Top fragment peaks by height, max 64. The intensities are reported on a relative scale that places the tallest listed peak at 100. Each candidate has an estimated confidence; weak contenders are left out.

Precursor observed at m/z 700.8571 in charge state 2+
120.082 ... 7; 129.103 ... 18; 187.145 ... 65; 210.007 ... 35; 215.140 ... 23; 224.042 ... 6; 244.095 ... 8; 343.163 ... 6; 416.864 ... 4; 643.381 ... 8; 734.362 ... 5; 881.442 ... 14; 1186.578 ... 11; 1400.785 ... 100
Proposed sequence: TIASFFGTNDVTK (90%)
Precursor mass error: +0.9 ppm
Explained intensity: 46%
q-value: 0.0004
Organism: Bacillus subtilis
Precursor neutral mass: 1399.700 Da
Order not fixed by the main ion series: T1-I2, A3-F5, G7-K13
Marked peaks:
m/z 734.36: y7
m/z 881.44: y8
m/z 1186.58: y11
m/z 215.14: b2
m/z 129.10: y1-H2O
m/z 187.15: a2
m/z 120.08: Imm-F

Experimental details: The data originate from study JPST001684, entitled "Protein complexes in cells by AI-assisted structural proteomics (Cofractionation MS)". Source organism: Bacillus subtilis subsp. subtilis str. 168. Conditions of this sample: strain: 168. The proteins underwent trypsin digestion. MS used: Q Exactive.